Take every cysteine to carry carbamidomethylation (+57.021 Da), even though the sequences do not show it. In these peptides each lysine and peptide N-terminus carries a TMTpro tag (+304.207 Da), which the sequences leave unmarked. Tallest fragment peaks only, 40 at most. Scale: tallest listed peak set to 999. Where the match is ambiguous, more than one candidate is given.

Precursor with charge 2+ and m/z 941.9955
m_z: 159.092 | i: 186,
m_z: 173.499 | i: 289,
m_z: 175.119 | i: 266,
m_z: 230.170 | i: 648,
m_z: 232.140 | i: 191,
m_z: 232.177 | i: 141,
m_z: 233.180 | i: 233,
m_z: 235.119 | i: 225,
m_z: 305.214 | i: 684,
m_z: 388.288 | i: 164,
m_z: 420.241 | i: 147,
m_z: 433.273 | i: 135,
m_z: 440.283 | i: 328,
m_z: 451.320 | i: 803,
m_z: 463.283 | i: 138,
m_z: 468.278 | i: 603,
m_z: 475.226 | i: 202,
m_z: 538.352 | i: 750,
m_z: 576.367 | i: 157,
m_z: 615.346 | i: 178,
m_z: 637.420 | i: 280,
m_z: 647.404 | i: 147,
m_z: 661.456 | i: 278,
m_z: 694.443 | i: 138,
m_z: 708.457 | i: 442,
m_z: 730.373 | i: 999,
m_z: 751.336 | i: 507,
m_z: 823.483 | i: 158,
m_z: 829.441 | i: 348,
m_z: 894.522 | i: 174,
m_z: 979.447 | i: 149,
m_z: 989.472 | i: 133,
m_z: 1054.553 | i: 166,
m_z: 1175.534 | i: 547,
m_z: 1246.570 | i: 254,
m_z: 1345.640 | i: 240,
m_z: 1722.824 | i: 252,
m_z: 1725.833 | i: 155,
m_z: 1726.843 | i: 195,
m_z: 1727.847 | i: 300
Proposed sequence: YFDVCADAVSK
ID confidence: 99%
PTMs: only the fixed ones
Theoretical neutral mass: 1881.9792 Da
Share of listed intensity explained: 57%
Species: Rattus norvegicus
Residues whose order the peaks leave open: none
Annotation:
ion	m/z
whole tag	305.214
a1	440.283
y1	451.320
b1	468.278
y2	538.352
b2	615.346
y3	637.420
y4	708.457
b3	730.373
y5	823.483
b4	829.441
y6	894.522
b5	989.472
y7	1054.553
b7	1175.534
b8	1246.570
b9	1345.640
Another precursor seems to contribute: GTLAQELDFENEGR, charge 2, m/z 941.97; its peaks: y1 175.119, y2 232.140, b2 463.283, y4 475.226, b3 576.367, b4 647.404, y6 751.336, y8 979.447

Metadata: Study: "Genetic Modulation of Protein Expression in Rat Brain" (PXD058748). The sample was obtained from Rattus norvegicus. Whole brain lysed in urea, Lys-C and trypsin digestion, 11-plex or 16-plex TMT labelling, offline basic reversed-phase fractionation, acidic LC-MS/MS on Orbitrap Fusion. Conditions of this sample: material: whole brain. Proteins were digested with trypsin. Instrument: Orbitrap Fusion (fragmentation by HCD).